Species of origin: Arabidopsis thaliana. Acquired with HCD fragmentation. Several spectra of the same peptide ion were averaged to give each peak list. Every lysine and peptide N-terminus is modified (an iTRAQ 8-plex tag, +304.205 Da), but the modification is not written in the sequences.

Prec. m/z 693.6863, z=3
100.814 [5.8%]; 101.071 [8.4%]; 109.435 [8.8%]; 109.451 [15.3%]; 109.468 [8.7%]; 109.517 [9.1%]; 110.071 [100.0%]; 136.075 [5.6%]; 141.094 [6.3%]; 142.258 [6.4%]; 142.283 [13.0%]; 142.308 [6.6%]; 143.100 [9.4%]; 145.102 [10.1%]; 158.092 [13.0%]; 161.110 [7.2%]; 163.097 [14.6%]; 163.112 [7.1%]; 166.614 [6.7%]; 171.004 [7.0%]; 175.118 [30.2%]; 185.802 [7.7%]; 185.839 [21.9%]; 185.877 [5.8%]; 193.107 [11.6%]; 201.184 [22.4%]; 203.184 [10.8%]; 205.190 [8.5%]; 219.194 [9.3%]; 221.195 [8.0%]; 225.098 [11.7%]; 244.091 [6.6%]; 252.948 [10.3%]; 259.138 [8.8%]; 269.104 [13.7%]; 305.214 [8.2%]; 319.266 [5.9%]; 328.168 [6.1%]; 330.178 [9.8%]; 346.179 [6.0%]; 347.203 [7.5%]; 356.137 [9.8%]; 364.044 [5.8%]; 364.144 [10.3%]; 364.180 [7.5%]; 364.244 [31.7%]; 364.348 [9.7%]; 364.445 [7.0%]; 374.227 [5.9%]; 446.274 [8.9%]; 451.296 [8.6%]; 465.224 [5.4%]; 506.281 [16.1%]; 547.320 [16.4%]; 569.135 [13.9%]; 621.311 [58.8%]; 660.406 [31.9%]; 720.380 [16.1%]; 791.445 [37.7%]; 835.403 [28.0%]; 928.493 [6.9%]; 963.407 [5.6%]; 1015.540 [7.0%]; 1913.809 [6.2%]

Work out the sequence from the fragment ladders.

With a charge of 3+, the precursor at m/z 693.6863 amounts to 2078.037 Da as a neutral molecule.

The y ladder begins at 19.018 (water plus a proton) and is read from the C-terminus:
y1 175.118: +156.100 = R
y3 347.203: +172.085 = a mass that would fit A + T
y4 446.274: +99.071 = V
y5 547.320: +101.046 = T
y6 660.406: +113.086 = L/I
y7 791.445: +131.039 = M
y8 928.493: +137.048 = H
y9 1015.540: +87.047 = S
The last y ion falls 1063.50 short of MH+, which corresponds to residues not identified by this step

In the b series, reading runs from the N-terminus and begins at a proton (1.007):
b2 506.281: +505.274 = a mass that would fit N + S, after taking off the terminal +304.21
b3 621.311: +115.030 = D
b4 720.380: +99.069 = V
b5 835.403: +115.023 = D

From b 835.403, y 1015.540 and the neutral mass: 229.11 = a mass that would fit Q + T

Reading, N- to C-terminus: <505.274>DVD<229.11>SHMLTV<172.085>R (unresolved stretches are given as masses). Each L may be isoleucine.

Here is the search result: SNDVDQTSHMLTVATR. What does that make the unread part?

[+304.2054]-SN weighs 505.280, for the gap of 505.274.
QT weighs 229.106, for the gap of 229.11.
AT weighs 172.085, for the gap of 172.085.
Total: 2078.037 Da calculated, 2078.037 Da from the precursor.

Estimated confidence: 99%
Identified fragments: 110.071 = immonium H, 621.311 = b3, 791.445 = y7, 660.406 = y6, 364.244 = a1, 175.118 = y1, 835.403 = b5, 547.320 = y5, 506.281 = b2, 720.380 = b4, 269.104 = internal HM, 158.092 = y1-NH3, 225.098 = internal SH, 356.137 = internal SHM, 330.178 = y3-NH3, 446.274 = y4, 259.138 = y2-NH3, 101.071 = immonium Q, 305.214 = cleaved tag, 347.203 = y3, 1015.540 = y9, 928.493 = y8, 244.091 = internal DQ, 328.168 = internal MLT-H2O, 346.179 = internal MLT